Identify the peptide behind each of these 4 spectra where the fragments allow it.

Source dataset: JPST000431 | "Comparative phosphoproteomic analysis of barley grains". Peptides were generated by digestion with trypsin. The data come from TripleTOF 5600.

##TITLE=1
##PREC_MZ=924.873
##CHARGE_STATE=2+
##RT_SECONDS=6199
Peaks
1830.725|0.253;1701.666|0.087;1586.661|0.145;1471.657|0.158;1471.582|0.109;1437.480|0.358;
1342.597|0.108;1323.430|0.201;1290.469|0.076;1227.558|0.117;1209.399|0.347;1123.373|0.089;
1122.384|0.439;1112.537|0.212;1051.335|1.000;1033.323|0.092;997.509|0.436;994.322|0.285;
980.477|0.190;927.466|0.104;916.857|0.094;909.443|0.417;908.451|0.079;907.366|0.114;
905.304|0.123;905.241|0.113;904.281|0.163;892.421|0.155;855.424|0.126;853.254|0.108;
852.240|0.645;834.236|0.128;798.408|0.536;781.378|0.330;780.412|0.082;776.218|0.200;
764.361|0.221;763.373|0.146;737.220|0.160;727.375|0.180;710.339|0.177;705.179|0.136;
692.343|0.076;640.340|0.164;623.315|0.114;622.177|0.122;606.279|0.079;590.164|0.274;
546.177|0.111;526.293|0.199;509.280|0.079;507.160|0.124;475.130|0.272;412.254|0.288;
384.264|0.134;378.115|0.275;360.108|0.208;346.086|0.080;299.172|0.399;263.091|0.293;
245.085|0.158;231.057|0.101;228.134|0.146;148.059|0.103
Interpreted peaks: [(892.42, "y7"), (231.06, "b2 +DD"), (1701.67, "b15")]
Call: DDADDEASHGDRC(+57.02)EKK isolated at M+1
Confidence in the match: 15%
Competing matches: C(+57.02)EC(+57.02)SHEDDEANKAGAR, probability 15%
Observed mass: 1847.731 Da (M+1 peak)

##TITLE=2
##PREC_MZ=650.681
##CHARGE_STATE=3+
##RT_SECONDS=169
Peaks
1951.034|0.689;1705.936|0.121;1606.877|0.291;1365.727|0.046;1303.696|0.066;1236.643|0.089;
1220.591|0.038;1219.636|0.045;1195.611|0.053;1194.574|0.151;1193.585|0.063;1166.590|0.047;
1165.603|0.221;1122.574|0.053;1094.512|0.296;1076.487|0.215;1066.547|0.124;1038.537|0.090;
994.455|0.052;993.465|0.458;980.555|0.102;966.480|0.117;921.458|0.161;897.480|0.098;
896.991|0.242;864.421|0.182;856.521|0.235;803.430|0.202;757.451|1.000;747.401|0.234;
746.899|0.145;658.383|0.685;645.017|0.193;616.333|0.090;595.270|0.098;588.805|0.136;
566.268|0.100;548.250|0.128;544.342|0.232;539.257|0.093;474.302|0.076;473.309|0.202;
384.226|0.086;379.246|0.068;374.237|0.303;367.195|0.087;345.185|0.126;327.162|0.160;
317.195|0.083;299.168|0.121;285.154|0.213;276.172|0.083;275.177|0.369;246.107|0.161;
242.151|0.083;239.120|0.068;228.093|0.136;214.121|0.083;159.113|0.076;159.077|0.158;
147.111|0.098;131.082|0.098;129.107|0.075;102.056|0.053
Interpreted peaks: [(147.11, "y1 +K"), (374.24, "y4 +VGA"), (473.31, "y5 +V"), (544.34, "y6 +A"), (658.38, "y7 +N"), (757.45, "y8 +V"), (856.52, "y9 +V"), (1165.60, "y12 +GE(+21.98)T"), (1236.64, "y13 +A"), (746.90, "y15++ +QQ"), (803.43, "y16++ +L"), (159.08, "b2 +TG"), (246.11, "b3 +S"), (993.47, "b10"), (1094.51, "b11 +T"), (1193.59, "b12 +V"), (1219.64, "y13-NH3"), (327.16, "b4-H2O"), (1076.49, "b11-H2O"), (131.08, "a2"), (645.02, "precursor-NH3+++"), (242.15, "int(LQ)"), (285.15, "int(VNA)"), (747.40, "y15++ 13C")]
Call: TGSVLQQAGETVVNAVVGAK, carrying a sodium ion in place of a proton (+21.982 Da) at an undetermined site
Confidence in the match: 90%
Competing matches: none
Observed mass: 1949.021 Da

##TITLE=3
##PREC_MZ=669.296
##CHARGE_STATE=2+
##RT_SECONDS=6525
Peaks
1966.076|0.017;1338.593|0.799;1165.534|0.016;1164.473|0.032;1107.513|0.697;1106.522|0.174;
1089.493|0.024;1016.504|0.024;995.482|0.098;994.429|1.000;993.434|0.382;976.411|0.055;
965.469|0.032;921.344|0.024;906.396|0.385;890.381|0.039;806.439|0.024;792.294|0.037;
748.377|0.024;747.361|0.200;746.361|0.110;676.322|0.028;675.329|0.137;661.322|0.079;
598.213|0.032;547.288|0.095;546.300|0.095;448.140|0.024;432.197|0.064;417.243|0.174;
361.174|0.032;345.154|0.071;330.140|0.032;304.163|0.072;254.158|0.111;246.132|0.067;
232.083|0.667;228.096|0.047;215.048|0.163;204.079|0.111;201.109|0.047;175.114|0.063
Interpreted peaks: [(304.16, "y2 +ER"), (417.24, "y3 +L"), (675.33, "y5 +EE"), (746.36, "y6 +A"), (906.40, "y7 +C(+57.02)"), (993.43, "y8 +S"), (1106.52, "y9 +I"), (345.15, "b3 +AC(+57.02)I"), (432.20, "b4 +S"), (792.29, "b7 +C(+57.02)AE"), (921.34, "b8 +E"), (976.41, "y8-NH3"), (1089.49, "y9-NH3"), (204.08, "a2")]
Call: AC(+57.02)ISC(+57.02)AEELER
Confidence in the match: 99%
Competing matches: none
Observed mass: 1336.577 Da

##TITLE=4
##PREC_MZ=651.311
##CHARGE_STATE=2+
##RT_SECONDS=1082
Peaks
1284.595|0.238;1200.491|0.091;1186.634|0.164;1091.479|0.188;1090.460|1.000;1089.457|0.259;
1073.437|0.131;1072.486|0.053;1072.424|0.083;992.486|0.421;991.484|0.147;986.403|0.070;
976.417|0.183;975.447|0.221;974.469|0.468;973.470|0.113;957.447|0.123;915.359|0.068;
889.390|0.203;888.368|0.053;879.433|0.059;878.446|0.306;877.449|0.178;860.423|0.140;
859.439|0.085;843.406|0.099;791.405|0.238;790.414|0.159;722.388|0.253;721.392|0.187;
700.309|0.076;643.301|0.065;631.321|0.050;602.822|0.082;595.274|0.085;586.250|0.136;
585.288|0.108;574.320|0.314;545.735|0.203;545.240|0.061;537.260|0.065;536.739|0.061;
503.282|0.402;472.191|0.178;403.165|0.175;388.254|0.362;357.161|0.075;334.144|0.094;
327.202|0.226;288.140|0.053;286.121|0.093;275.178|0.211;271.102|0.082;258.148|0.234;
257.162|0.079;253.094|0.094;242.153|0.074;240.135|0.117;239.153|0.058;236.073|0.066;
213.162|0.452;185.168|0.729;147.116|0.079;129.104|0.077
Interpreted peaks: [(388.25, "y3 +LQK"), (503.28, "y4 +D"), (574.32, "y5 +A"), (721.39, "y6 +F"), (1089.46, "y9 +NSS(+79.97)"), (545.24, "y9++"), (213.16, "b2 +LV"), (327.20, "b3 +N"), (257.16, "y2-H2O"), (258.15, "y2-NH3"), (790.41, "y7-H3PO4"), (877.45, "y8-H3PO4"), (991.48, "y9-H3PO4"), (1072.42, "y9-NH3"), (586.25, "y10-NH3++"), (185.17, "a2")]
Call: LVNSS(+79.97)FADLQK
Confidence in the match: 90%
Competing matches: LVNS(+79.97)SFADLQK, probability 10%
Observed mass: 1300.607 Da